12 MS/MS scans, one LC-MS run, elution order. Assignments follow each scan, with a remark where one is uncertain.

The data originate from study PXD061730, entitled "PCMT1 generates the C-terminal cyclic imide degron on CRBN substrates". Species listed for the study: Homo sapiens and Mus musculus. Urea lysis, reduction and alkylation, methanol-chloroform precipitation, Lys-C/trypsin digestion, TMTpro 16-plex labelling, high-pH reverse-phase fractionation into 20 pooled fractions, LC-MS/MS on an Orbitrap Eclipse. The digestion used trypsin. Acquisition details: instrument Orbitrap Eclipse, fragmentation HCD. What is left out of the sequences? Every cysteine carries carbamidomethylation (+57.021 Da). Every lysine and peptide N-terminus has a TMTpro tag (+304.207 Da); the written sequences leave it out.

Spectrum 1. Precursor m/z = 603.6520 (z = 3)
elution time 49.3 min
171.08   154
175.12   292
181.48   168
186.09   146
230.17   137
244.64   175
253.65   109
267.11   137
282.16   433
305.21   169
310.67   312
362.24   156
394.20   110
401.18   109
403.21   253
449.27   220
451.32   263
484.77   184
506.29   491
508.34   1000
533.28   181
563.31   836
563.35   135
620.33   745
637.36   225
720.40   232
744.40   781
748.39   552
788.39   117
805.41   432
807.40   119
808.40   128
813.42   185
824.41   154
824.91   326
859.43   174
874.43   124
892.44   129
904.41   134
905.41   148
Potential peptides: {"TTGTERDGVAVGGER": 0.60}
Neutral mass: 1807.934 Da
Matched peaks: 175.12 is y(1); 305.21 is intact tag; 401.18 is y(4)-NH3; 533.28 is b(7)(2+); 744.40 is y(8); 859.43 is y(9)

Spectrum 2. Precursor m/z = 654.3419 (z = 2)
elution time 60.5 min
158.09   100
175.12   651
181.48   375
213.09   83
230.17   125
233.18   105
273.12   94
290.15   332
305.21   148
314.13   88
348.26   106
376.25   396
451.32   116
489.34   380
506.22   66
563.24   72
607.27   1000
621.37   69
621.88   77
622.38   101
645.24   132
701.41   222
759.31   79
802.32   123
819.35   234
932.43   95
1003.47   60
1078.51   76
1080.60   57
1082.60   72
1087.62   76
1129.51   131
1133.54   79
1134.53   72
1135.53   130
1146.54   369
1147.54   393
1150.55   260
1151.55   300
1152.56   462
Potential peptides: {"ALPDTSEDR": 0.99}
Mass error: +0.2 ppm
Bonds covered: 6 of 8
Protein: Striatin (Strn, O55106)
Protein's organism: Mus musculus
Neutral mass: 1306.669 Da
Matched peaks: 158.09 is y(1)-NH3; 175.12 is y(1); 213.09 is internal-PD; 273.12 is y(2)-NH3; 290.15 is y(2); 305.21 is intact tag; 314.13 is internal-PDT; 348.26 is a(1); 376.25 is b(1); 489.34 is b(2); 506.22 is y(4); 607.27 is y(5); 645.24 is internal-PDTSED; 701.41 is b(4); 802.32 is y(7)-NH3; 819.35 is y(7); 932.43 is y(8)

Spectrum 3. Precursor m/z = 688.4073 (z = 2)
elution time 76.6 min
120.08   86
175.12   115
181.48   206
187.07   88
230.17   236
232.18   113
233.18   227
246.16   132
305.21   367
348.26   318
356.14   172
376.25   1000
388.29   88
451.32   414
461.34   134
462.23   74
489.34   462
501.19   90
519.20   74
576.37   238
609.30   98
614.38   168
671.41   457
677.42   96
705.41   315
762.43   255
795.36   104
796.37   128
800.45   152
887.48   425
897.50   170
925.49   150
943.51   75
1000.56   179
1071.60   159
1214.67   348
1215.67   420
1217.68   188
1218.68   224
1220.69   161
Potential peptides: {"AISEGYK": 0.99}
Mass error: -0.3 ppm
Bonds covered: 6 of 6
Protein: Cytidine deaminase (Cda, P56389)
Protein's organism: Mus musculus
Neutral mass: 1374.800 Da
Matched peaks: 187.07 is internal-EG; 305.21 is intact tag; 348.26 is a(1); 376.25 is b(1); 451.32 is y(1); 461.34 is a(2); 489.34 is b(2); 576.37 is b(3); 614.38 is y(2); 671.41 is y(3); 677.42 is a(4); 705.41 is b(4); 762.43 is b(5); 800.45 is y(4); 887.48 is y(5); 897.50 is a(6); 925.49 is b(6); 1000.56 is y(6)

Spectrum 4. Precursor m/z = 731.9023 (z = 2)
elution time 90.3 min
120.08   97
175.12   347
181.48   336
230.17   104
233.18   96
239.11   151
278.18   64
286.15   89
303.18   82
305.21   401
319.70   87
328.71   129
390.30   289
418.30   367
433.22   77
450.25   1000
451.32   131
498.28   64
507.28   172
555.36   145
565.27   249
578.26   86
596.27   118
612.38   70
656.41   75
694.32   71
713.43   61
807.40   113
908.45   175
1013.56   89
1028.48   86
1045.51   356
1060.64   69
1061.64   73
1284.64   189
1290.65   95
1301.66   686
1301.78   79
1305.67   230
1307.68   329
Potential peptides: {"IHTLEDFQR": 0.99}
Mass error: -0.0 ppm
Bonds covered: 8 of 8
Protein: 3-hydroxyacyl-CoA dehydrogenase type-2 (Hsd17b10, O08756)
Protein's organism: Mus musculus
Neutral mass: 1461.790 Da
Matched peaks: 120.08 is F immonium; 175.12 is y(1); 239.11 is internal-HT; 286.15 is y(2)-NH3; 303.18 is y(2); 305.21 is intact tag; 390.30 is a(1); 418.30 is b(1); 433.22 is y(3)-NH3; 450.25 is y(3); 498.28 is b(6)-H2O(2+); 507.28 is b(6)(2+); 555.36 is b(2); 565.27 is y(4); 656.41 is b(3); 694.32 is y(5); 807.40 is y(6); 908.45 is y(7); 1013.56 is b(6); 1028.48 is y(8)-NH3; 1045.51 is y(8)

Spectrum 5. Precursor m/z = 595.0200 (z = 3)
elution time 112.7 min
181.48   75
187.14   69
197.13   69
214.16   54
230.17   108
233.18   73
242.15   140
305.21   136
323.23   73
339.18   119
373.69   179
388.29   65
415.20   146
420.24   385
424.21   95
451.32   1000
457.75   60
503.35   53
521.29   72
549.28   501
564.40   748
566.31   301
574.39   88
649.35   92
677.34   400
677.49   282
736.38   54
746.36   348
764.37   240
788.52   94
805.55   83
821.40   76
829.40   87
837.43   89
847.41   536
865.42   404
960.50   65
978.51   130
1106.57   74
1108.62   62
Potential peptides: {"DEQSTLQLLK": 0.99}
Mass error: -0.1 ppm
Bonds covered: 9 of 9
Neutral mass: 1782.038 Da
Matched peaks: 214.16 is internal-LQ-CO; 242.15 is internal-LQ; 305.21 is intact tag; 420.24 is b(1); 451.32 is y(1); 521.29 is a(2); 549.28 is b(2); 564.40 is y(2); 649.35 is a(3); 677.34 is b(3); 677.49 is y(3); 736.38 is a(4); 746.36 is b(4)-H2O; 764.37 is b(4); 788.52 is y(4)-NH3; 805.55 is y(4); 837.43 is a(5); 847.41 is b(5)-H2O; 865.42 is b(5); 960.50 is b(6)-H2O; 978.51 is b(6); 1106.57 is b(7)

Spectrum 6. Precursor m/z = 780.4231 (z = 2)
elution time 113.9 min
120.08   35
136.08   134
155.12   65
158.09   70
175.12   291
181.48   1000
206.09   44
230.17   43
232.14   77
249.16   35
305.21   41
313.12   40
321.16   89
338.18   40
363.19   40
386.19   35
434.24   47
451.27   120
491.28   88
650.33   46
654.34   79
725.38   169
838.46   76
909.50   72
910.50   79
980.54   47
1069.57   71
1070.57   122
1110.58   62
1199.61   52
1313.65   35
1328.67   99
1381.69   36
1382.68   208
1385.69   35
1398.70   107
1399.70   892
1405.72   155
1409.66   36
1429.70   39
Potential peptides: {"GEYALAAELYR": 0.99}
Mass error: +0.0 ppm
Bonds covered: 9 of 10
Neutral mass: 1558.832 Da
Matched peaks: 136.08 is Y immonium; 158.09 is y(1)-NH3; 175.12 is y(1); 305.21 is intact tag; 321.16 is y(2)-NH3; 338.18 is y(2); 434.24 is y(3)-NH3; 451.27 is y(3); 491.28 is b(2); 654.34 is b(3); 725.38 is b(4); 838.46 is b(5); 909.50 is b(6); 910.50 is b(6) 13C; 980.54 is b(7); 1069.57 is y(9)

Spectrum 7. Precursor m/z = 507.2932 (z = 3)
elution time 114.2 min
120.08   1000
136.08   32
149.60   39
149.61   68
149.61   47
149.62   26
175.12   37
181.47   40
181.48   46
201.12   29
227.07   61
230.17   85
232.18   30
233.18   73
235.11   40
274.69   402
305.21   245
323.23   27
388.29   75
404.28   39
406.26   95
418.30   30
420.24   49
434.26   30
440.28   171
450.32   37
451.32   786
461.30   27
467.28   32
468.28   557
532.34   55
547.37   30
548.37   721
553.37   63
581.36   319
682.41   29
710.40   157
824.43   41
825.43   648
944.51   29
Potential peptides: {"YLEDFPK": 0.98}
Mass error: -0.1 ppm
Bonds covered: 6 of 6
Protein: Small ribosomal subunit protein mS31 (Mrps31, Q61733)
Protein's organism: Mus musculus
Neutral mass: 1518.858 Da
Matched peaks: 120.08 is F immonium; 136.08 is Y immonium; 274.69 is y(2)(2+); 305.21 is intact tag; 440.28 is a(1); 451.32 is y(1); 468.28 is b(1); 548.37 is y(2); 553.37 is a(2); 581.36 is b(2); 682.41 is a(3); 710.40 is b(3); 825.43 is b(4)

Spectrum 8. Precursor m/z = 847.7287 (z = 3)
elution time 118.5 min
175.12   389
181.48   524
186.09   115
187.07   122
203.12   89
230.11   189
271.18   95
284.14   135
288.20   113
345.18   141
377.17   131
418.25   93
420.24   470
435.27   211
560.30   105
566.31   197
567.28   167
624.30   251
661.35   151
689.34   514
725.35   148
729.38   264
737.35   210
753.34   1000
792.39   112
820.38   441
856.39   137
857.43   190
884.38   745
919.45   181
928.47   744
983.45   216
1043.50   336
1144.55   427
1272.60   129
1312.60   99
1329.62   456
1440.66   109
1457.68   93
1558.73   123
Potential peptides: {"DM(ox)GEMVTQGQTDAQYMFLR": 0.99}
Mass error: -1.1 ppm
Bonds covered: 18 of 18
Neutral mass: 2540.164 Da
Matched peaks: 175.12 is y(1); 186.09 is internal-QG; 187.07 is internal-GE; 230.11 is internal-TQ; 271.18 is y(2)-NH3; 288.20 is y(2); 418.25 is y(3)-NH3; 420.24 is b(1); 435.27 is y(3); 560.30 is b(3)-CH4SO; 566.31 is y(4); 567.28 is b(2); 624.30 is b(3); 689.34 is b(4)-CH4SO; 725.35 is a(4); 729.38 is y(5); 753.34 is b(4); 820.38 is b(5)-CH4SO; 856.39 is a(5); 857.43 is y(6); 884.38 is b(5); 919.45 is b(6)-CH4SO; 928.47 is y(7); 983.45 is b(6); 1043.50 is y(8); 1144.55 is y(9); 1272.60 is y(10); 1312.60 is y(11)-NH3; 1329.62 is y(11); 1440.66 is y(12)-NH3; 1457.68 is y(12); 1558.73 is y(13)

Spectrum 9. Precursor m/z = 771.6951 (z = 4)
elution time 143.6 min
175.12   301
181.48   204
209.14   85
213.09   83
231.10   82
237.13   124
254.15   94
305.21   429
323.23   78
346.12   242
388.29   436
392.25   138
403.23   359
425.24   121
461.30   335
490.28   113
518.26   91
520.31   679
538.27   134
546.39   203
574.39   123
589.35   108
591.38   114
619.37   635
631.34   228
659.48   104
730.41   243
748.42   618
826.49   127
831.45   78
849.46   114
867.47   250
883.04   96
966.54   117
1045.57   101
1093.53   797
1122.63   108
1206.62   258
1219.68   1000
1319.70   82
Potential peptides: {"SQVETEDLILKPGVVHVIDIDR": 0.99}
Mass error: -0.3 ppm
Bonds covered: 18 of 21
Protein: Aquaporin-4 (Aqp4, P55088)
Protein's organism: Mus musculus
Neutral mass: 3082.751 Da
Matched peaks: 175.12 is y(1); 209.14 is internal-VH-CO; 213.09 is internal-ET-H2O; 231.10 is internal-ET; 237.13 is internal-VH; 254.15 is internal-PGV; 305.21 is intact tag; 346.12 is internal-TED; 392.25 is b(1); 403.23 is y(3); 425.24 is y(7)-H2O(2+); 490.28 is internal-PGVVH; 518.26 is y(4); 520.31 is b(2); 546.39 is internal-LK; 589.35 is internal-PGVVHV; 591.38 is a(3); 619.37 is b(3); 631.34 is y(5); 659.48 is internal-ILK; 730.41 is y(6); 748.42 is b(4); 826.49 is y(12)(2+); 831.45 is b(5)-H2O; 849.46 is b(5); 867.47 is y(7); 883.04 is y(13)(2+); 966.54 is y(8); 1093.53 is b(7); 1122.63 is y(10); 1206.62 is b(8); 1219.68 is y(11); 1319.70 is b(9)

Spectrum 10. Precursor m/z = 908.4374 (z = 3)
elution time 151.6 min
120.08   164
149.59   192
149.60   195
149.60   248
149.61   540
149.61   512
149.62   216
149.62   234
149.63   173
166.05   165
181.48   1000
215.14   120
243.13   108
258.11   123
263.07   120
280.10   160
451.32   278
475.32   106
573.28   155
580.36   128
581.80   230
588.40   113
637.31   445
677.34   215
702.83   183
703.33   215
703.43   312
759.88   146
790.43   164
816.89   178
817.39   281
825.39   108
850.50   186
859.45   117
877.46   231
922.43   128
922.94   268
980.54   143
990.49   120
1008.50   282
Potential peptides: {"EENLSMHQMLDQTLLELNNM(ox)": 0.99}
Mass error: -1.2 ppm
Bonds covered: 10 of 19
Neutral mass: 2722.290 Da
Matched peaks: 166.05 is y(1); 263.07 is y(2)-NH3; 280.10 is y(2); 573.28 is b(7)(2+); 637.31 is b(8)(2+); 677.34 is b(3); 702.83 is b(9)(2+); 703.33 is b(9)(2+) 13C; 790.43 is b(4); 816.89 is b(11)(2+); 817.39 is b(11)(2+) 13C; 859.45 is b(5)-H2O; 877.46 is b(5); 922.43 is b(13)-H2O(2+); 922.94 is b(13)-NH3(2+); 990.49 is b(6)-H2O; 1008.50 is b(6)

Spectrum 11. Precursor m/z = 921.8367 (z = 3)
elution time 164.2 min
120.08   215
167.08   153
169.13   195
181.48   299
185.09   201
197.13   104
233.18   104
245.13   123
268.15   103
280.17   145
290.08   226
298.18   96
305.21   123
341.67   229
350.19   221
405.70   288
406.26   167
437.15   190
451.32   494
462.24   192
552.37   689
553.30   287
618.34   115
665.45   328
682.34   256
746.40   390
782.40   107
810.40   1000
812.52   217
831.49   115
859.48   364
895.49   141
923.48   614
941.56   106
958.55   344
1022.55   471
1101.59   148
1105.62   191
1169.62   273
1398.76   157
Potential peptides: {"TM(ox)EQIVFPVPSICEFLTK": 0.99}
Mass error: -0.0 ppm
Bonds covered: 14 of 17
Neutral mass: 2762.488 Da
Matched peaks: 120.08 is F immonium; 167.08 is internal-PS-H2O; 169.13 is internal-PV-CO; 185.09 is internal-PS; 197.13 is internal-PV; 245.13 is internal-FP; 280.17 is internal-PSI-H2O; 290.08 is internal-CE; 298.18 is internal-PSI; 305.21 is intact tag; 406.26 is b(1); 437.15 is internal-CEF; 451.32 is y(1); 552.37 is y(2); 553.30 is b(2); 618.34 is b(3)-CH4SO; 665.45 is y(3); 682.34 is b(3); 746.40 is b(4)-CH4SO; 782.40 is a(4); 810.40 is b(4); 812.52 is y(4); 859.48 is b(5)-CH4SO; 895.49 is a(5); 923.48 is b(5); 941.56 is y(5); 958.55 is b(6)-CH4SO; 1022.55 is b(6); 1101.59 is y(6); 1105.62 is b(7)-CH4SO; 1169.62 is b(7); 1398.76 is y(9)

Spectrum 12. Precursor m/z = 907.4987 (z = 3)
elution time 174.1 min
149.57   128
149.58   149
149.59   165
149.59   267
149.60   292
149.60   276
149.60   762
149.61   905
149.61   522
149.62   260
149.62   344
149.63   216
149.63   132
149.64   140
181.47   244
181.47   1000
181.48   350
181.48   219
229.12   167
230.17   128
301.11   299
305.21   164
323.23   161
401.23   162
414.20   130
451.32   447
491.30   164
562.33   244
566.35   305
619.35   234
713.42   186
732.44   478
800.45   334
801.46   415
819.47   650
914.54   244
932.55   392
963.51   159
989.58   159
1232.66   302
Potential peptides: {"WAGLSIGQDIEVALYSFDK": 0.99}
Mass error: +0.9 ppm
Bonds covered: 13 of 18
Protein: Vesicle-fusing ATPase (Nsf, P46460)
Protein's organism: Mus musculus
Neutral mass: 2719.474 Da
Matched peaks: 301.11 is internal-GQD; 305.21 is intact tag; 414.20 is internal-IGQD; 451.32 is y(1); 491.30 is b(1); 562.33 is b(2); 566.35 is y(2); 619.35 is b(3); 713.42 is y(3); 732.44 is b(4); 800.45 is y(4); 801.46 is b(5)-H2O; 819.47 is b(5); 914.54 is b(6)-H2O; 932.55 is b(6); 963.51 is y(5); 989.58 is b(7); 1232.66 is b(9)